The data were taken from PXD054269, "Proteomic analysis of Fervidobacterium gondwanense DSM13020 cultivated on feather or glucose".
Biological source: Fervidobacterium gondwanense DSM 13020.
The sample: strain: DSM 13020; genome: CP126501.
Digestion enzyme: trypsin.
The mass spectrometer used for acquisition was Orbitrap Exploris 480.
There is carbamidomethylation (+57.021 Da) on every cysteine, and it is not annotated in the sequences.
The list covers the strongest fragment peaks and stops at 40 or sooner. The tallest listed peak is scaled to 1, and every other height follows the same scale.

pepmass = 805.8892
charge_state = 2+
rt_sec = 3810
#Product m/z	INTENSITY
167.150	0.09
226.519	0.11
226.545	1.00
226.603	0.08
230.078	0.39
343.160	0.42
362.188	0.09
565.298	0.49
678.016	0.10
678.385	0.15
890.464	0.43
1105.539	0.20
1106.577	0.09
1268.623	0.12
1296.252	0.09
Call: NDIYTNPDIPSSFK, probability 90%
Molecular formula: C72H107N17O25
Theoretical neutral mass: 1609.7624 Da
From protein: Peptide/nickel transport system substrate-binding protein (SAMN02745226_00411, A0A1M7S0N2)
Precursor neutral mass: 1609.764 Da
Peak identities: 565.298 = y5, 678.385 = y6, 890.464 = y8, 1105.539 = y10, 1268.623 = y11, 230.078 = b2, 343.160 = b3